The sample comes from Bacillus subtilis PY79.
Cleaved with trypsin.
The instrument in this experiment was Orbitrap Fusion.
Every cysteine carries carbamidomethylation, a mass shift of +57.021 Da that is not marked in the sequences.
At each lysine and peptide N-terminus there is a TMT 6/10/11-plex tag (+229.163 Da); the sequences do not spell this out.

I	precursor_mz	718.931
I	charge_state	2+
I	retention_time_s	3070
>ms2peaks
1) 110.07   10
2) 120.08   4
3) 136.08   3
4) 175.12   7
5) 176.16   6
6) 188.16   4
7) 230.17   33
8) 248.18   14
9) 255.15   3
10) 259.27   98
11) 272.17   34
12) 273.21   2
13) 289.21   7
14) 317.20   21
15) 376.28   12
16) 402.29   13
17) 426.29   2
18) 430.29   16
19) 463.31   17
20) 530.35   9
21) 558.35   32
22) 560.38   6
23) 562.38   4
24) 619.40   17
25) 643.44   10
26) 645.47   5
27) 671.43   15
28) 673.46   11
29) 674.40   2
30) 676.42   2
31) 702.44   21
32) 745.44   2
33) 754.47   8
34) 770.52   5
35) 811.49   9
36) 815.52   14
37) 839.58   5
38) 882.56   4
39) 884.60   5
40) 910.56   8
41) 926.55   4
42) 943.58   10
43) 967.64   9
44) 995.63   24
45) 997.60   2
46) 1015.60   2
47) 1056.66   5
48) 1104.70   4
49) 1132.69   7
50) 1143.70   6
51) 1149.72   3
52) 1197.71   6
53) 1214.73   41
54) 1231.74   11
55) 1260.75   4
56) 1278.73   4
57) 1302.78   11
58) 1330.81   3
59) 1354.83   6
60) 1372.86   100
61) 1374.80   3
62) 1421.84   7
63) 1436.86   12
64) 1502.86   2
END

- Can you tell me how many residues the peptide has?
  Its length is 9 residues.

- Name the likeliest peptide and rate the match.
  SIQLM[+15.9949]GVSK
How sure: 99%

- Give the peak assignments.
  230.17: tag ion, 289.21: a_1, 317.20: b_1, 376.28: y_1, 402.29: a_2, 430.29: b_2, 463.31: y_2, 530.35: a_3, 558.35: b_3, 562.38: y_3, 619.40: y_4, 643.44: a_4, 671.43: b_4, 702.44: y_5-CH4SO, 754.47: b_5-CH4SO, 811.49: b_6-CH4SO, 815.52: y_6-CH4SO, 910.56: b_7-CH4SO, 943.58: y_7-CH4SO, 997.60: b_8-CH4SO, 1056.66: y_8-CH4SO, 1436.86: precursor

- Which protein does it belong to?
  Glucose uptake protein GlcU (glcU, P40420), residues 78 to 86.

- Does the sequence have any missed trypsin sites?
  No, none.

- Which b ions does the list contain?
  b1, b2, b3 and b4.

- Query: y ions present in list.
  y1, y2, y3 and y4.